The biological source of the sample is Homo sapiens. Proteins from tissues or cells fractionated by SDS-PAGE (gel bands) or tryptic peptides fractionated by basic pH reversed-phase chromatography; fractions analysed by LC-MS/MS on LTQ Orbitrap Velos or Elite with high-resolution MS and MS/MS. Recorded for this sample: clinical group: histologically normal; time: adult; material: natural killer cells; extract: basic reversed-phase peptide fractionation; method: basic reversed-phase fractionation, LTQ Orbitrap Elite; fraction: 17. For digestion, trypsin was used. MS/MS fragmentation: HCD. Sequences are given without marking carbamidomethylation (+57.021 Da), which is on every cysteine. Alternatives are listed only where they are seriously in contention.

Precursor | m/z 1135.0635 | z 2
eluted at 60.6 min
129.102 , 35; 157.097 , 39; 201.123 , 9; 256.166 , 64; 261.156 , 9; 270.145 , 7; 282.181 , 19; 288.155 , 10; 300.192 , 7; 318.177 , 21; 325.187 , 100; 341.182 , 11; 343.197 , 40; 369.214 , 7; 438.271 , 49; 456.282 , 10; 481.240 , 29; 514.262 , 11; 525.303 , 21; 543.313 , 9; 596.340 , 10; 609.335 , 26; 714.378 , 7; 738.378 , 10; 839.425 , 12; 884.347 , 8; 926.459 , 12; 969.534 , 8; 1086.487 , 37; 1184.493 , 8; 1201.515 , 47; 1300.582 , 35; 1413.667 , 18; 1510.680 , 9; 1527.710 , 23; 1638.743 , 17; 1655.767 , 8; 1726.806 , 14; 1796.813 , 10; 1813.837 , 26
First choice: [+43.0058]-LVSLSAQNLVDCSTEKYGNK (confidence 99%)
PTMs: carbamylation on the N-terminus
Chemical formula: C95H157N27O35S
Error: +3.0 ppm
Backbone bonds with an ion: 18 of 19
Organism: Homo sapiens
Neutral mass: 2268.112 Da
Order not fixed by the main ion series: N19-K20
What each peak is:
129.102 , 35 = a1; 157.097 , 39 = b1; 201.123 , 9 = int SL; 256.166 , 64 = b2; 261.156 , 9 = y2; 270.145 , 7 = int SLS-18; 282.181 , 19 = int VSL-18; 288.155 , 10 = int SLS; 300.192 , 7 = int VSL; 318.177 , 21 = y3; 325.187 , 100 = b3-18; 341.182 , 11 = unassigned; 343.197 , 40 = b3; 369.214 , 7 = unassigned; 438.271 , 49 = b4-18; 456.282 , 10 = b4; 481.240 , 29 = y4; 514.262 , 11 = unassigned; 525.303 , 21 = b5-18; 543.313 , 9 = b5; 596.340 , 10 = b6-18; 609.335 , 26 = y5; 714.378 , 7 = unassigned; 738.378 , 10 = y6; 839.425 , 12 = y7; 884.347 , 8 = unassigned; 926.459 , 12 = y8; 969.534 , 8 = b9; 1086.487 , 37 = y9; 1184.493 , 8 = y10-17; 1201.515 , 47 = y10; 1300.582 , 35 = y11; 1413.667 , 18 = y12; 1510.680 , 9 = y13-17; 1527.710 , 23 = y13; 1638.743 , 17 = y14-17; 1655.767 , 8 = y14; 1726.806 , 14 = y15; 1796.813 , 10 = y16-17; 1813.837 , 26 = y16